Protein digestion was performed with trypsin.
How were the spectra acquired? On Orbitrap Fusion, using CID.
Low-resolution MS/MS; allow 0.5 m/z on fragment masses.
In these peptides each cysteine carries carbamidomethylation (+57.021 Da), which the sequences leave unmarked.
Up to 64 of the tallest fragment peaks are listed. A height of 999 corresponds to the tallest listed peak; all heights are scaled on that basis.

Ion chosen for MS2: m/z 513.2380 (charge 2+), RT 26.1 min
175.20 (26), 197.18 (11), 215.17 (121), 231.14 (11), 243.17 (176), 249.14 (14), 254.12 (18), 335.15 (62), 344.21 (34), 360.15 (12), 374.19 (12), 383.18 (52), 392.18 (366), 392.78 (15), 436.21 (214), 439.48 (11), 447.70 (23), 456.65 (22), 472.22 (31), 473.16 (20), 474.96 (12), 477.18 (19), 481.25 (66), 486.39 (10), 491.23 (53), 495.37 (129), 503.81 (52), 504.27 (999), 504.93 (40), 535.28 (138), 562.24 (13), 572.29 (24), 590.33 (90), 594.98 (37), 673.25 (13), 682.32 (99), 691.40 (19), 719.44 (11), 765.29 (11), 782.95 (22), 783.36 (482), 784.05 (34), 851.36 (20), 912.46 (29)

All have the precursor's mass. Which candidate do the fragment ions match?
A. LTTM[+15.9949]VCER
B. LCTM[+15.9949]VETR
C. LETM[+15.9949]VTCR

Select C (LETM[+15.9949]VTCR).

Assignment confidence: high, 99%
Assigned peaks: 175.20 = y1; 215.17 = a2; 243.17 = b2; 335.15 = y2; 344.21 = b3; 383.18 = y6-H2O²⁺; 392.18 = y6²⁺; 436.21 = y3; 447.70 = y7-H2O²⁺; 456.65 = y7²⁺; 491.23 = b4; 504.27 = parent-H2O²⁺; 535.28 = y4; 572.29 = b5-H2O; 590.33 = b5; 682.32 = y5; 691.40 = b6; 783.36 = y6; 851.36 = b7; 912.46 = y7